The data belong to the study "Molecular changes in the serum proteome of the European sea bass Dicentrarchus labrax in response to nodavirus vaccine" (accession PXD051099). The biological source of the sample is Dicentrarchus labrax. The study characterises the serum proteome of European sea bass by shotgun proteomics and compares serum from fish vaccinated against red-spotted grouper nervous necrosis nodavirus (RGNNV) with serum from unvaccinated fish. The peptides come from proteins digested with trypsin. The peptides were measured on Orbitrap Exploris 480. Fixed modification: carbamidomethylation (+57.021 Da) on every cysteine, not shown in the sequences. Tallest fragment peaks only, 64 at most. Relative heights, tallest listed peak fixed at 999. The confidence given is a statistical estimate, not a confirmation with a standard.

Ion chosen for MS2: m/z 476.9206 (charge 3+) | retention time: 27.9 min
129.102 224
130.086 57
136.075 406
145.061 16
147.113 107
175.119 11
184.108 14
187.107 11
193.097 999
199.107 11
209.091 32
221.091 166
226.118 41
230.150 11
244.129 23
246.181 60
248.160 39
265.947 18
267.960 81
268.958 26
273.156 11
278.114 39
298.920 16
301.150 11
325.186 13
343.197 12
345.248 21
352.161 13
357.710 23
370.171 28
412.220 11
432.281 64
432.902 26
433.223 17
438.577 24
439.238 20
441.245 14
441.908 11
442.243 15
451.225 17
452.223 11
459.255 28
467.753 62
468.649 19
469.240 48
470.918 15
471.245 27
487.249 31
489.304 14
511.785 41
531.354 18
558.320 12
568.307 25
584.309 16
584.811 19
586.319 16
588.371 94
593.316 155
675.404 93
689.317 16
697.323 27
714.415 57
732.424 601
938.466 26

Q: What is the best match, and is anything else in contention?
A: DKYYRVDLQTK (very strong)

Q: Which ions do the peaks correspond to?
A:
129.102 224 y1-H2O
130.086 57 y1-NH3
136.075 406 Imm-Y
145.061 16 n/a
147.113 107 y1
175.119 11 n/a
184.108 14 n/a
187.107 11 n/a
193.097 999 n/a
199.107 11 n/a
209.091 32 n/a
221.091 166 n/a
226.118 41 b2-H2O
230.150 11 y2-H2O
244.129 23 b2
246.181 60 n/a
248.160 39 y2
265.947 18 n/a
267.960 81 n/a
268.958 26 n/a
273.156 11 n/a
278.114 39 n/a
298.920 16 n/a
301.150 11 n/a
325.186 13 n/a
343.197 12 y6-H2O 2+
345.248 21 n/a
352.161 13 n/a
357.710 23 n/a
370.171 28 n/a
412.220 11 n/a
432.281 64 n/a
432.902 26 n/a
433.223 17 n/a
438.577 24 y10 3+
439.238 20 n/a
441.245 14 n/a
441.908 11 n/a
442.243 15 n/a
451.225 17 n/a
452.223 11 n/a
459.255 28 n/a
467.753 62 n/a
468.649 19 n/a
469.240 48 n/a
470.918 15 parent-H2O 3+
471.245 27 parent-NH3 3+
487.249 31 n/a
489.304 14 y4
511.785 41 y8 2+
531.354 18 n/a
558.320 12 n/a
568.307 25 n/a
584.309 16 y9-H2O 2+
584.811 19 y9-H2O 2+ iso1
586.319 16 y5-H2O
588.371 94 n/a
593.316 155 y9 2+
675.404 93 n/a
689.317 16 n/a
697.323 27 n/a
714.415 57 n/a
732.424 601 n/a
938.466 26 n/a
Looks chimeric with: GYGSGVSVVK, charge 2, m/z 476.76; its peaks: b2 221.091, y2 246.181, b3 278.114, y3 345.248, y4 432.281, y6 588.371, y7 675.404, y8 732.424